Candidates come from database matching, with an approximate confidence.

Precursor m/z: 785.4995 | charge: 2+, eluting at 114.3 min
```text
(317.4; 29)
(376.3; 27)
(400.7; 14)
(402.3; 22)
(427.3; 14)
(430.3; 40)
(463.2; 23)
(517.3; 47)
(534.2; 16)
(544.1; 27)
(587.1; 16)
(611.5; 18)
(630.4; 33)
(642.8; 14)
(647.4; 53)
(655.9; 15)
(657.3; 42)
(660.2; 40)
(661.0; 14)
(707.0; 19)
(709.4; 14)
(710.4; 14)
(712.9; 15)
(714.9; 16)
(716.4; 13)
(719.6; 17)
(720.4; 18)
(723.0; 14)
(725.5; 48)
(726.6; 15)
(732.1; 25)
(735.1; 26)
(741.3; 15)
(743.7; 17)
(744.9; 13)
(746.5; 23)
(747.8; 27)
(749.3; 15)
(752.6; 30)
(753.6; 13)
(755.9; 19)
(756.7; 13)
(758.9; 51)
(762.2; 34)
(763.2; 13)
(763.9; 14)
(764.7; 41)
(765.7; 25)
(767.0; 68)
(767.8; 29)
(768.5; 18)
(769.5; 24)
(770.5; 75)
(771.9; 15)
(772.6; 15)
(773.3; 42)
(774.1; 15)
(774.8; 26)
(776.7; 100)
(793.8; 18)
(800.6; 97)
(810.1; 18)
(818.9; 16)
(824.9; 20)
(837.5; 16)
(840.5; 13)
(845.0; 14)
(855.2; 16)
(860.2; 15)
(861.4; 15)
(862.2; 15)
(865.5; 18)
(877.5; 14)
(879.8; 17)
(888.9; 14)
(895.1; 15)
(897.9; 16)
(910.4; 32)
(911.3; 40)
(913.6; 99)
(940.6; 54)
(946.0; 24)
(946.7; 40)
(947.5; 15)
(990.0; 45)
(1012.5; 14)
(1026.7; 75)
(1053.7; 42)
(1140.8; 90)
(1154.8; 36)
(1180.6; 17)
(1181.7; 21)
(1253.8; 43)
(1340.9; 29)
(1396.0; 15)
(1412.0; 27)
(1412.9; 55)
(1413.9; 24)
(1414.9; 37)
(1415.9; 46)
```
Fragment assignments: y(5) at 657.3, y(6) at 770.5, y(7) at 940.6, y(8) at 1053.7, y(9) at 1140.8, y(10) at 1253.8, b(1) at 317.4, b(2) at 430.3, b(3) at 517.3, b(4) at 630.4, b(5) at 800.6, b(6) at 913.6, b(7) at 1026.7, b(8) at 1154.8, b(10) at 1396.0, a(2) at 402.3, parent-H2O²⁺ at 776.7
Sequence: [TMT6plex]-SLSLK[Acetyl]LIQQLR (firm)
Mods: a TMT 6/10/11-plex tag on the N-terminus and acetylation on K5
Formula: C68[13C]4H129N18[15N]O19
Calculated monoisotopic mass: 1568.9817 Da
Mass error: +1.8 ppm
Backbone bonds with an ion: 9 of 10
From protein: RNA cytidine acetyltransferase (NAT10, Q9H0A0)
Residues: 422-432
Species: Homo sapiens
Measured neutral mass: 1568.984 Da
Stretches of unproven order: Q9-L10

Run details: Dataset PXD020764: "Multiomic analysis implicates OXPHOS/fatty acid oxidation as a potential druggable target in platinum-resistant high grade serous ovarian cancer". Origin (species): Homo sapiens. Sample conditions: material: cells; health: high grade serous ovarian cancer; extract: acetyl-lysine peptide enrichment (acetylome); multiplexed conditions: cell line pairs (platinum-sensitive and resistant), carboplatin 8 h, 24 h or vehicle, plus bridge channel. Proteins were cut into peptides with trypsin. Spectra from Orbitrap Fusion, fragmentation method CID. Low-resolution MS/MS; allow 0.5 m/z on fragment masses.